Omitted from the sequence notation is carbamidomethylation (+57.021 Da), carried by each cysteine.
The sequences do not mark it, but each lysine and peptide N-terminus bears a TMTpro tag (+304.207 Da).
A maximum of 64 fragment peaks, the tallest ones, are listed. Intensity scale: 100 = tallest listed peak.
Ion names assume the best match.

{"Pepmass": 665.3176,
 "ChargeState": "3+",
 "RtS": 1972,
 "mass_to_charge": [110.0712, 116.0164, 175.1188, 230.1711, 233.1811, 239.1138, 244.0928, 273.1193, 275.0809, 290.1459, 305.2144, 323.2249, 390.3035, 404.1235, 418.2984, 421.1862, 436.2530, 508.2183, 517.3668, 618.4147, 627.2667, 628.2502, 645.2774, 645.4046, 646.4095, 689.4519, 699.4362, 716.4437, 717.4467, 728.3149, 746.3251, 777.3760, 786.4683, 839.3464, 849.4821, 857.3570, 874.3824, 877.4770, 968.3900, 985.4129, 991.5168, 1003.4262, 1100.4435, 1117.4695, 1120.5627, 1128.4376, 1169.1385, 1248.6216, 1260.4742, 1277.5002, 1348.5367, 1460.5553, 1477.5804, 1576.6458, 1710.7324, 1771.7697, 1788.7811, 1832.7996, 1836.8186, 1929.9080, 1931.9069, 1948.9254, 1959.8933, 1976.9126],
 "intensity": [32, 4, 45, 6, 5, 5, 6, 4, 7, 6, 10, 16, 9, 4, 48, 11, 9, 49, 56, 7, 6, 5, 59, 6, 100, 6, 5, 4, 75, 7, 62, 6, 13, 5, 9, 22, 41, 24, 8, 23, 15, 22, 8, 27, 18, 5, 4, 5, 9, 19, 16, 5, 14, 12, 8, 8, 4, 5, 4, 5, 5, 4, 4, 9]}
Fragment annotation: 175.12 [y1] | 290.15 [y2] | 421.19 [y3] | 508.22 [y4] | 645.28 [y5] | 746.33 [y6] | 874.38 [y7] | 1003.43 [y8] | 1117.47 [y9] | 1277.50 [y10] | 1348.54 [y11] | 1477.58 [y12] | 1576.65 [y13] | 418.30 [b1] | 517.37 [b2] | 646.41 [b3] | 717.45 [b4] | 877.48 [b5] | 991.52 [b6] | 1120.56 [b7] | 1248.62 [b8] | 273.12 [y2-NH3] | 627.27 [y5-H2O] | 628.25 [y5-NH3] | 728.31 [y6-H2O] | 857.36 [y7-NH3] | 985.41 [y8-H2O] | 1100.44 [y9-NH3] | 1260.47 [y10-NH3] | 1460.56 [y12-NH3] | 699.44 [b4-H2O] | 390.30 [a1] | 618.41 [a3] | 689.45 [a4] | 849.48 [a5] | 239.11 [internal-TH] | 244.09 [internal-NE] | 275.08 [internal-CN] | 404.12 [internal-CNE] | 110.07 [imm H] | 305.21 [cleaved tag]
Possible identities:
  LVEACNEQTHSMDR - 0.99
PTMs: only the fixed ones
Molecular formula: C74[13C]7H133N23[15N]2O29S2
Precursor error: -0.4 ppm
Backbone bonds with an ion: 13 of 13
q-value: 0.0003
From protein: Myotubularin-related protein 9 (Mtmr9, A6K6G4)
Order taken from the database: none

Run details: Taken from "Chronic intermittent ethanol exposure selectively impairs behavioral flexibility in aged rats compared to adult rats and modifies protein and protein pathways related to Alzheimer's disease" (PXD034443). In terms of species, the sample is from Rattus norvegicus. Experimental condition: material: hippocampus; time: aged (70 weeks old at start); tmt mix: ethanol gavage and water gavage rats; fraction: 15. The sample was digested using trypsin. Instrument: Q Exactive HF.